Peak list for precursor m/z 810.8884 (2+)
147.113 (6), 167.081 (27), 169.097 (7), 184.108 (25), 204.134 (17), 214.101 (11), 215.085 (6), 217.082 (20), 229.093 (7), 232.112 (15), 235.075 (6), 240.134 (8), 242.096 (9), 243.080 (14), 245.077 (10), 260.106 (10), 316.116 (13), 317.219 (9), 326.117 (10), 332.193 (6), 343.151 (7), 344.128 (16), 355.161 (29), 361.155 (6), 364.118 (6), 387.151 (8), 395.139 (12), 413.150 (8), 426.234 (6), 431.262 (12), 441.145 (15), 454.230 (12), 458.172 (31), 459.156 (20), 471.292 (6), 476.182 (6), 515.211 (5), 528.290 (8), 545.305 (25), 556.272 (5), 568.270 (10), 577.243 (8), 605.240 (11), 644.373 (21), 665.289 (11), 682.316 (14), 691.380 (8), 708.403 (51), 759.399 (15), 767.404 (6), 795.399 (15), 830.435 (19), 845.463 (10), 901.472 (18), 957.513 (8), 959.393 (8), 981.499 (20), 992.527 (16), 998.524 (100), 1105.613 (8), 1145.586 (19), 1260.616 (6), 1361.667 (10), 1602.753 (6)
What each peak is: 147.11 y1, 204.13 y2, 317.22 y3, 431.26 y4, 545.31 y5, 644.37 y6, 759.40 y7, 830.44 y8, 901.47 y9, 998.52 y10, 1145.59 y11, 1260.62 y12, 1361.67 y13, 260.11 b2, 361.16 b3, 476.18 b4, 981.50 y10-NH3, 242.10 b2-H2O, 243.08 b2-NH3, 344.13 b3-NH3, 458.17 b4-H2O, 459.16 b4-NH3, 605.24 b5-H2O, 959.39 b9-H2O, 232.11 a2, 169.10 PA internal, 217.08 TD internal, 229.09 NN internal, 240.13 PAA internal, 355.16 PAAD internal, 454.23 PAADV internal, 568.27 PAADVN internal
Potential peptides:
* QMTDFPAADVNNLGK (confidence 99%)
Modified residues: none | Precursor mass error: +0.5 ppm | Matched intensity: 60% | Cleavages seen: 13 of 14 | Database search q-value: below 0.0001

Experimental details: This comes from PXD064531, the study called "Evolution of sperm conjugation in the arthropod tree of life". Recorded for this sample: organism: Cuerna striata; material: spermatostyles (pooled from several males); extract: SDS-PAGE gel slice, in-gel tryptic digest; fraction: gel slice 3. The peptides result from digestion with trypsin. Spectrometer: Orbitrap Fusion Lumos.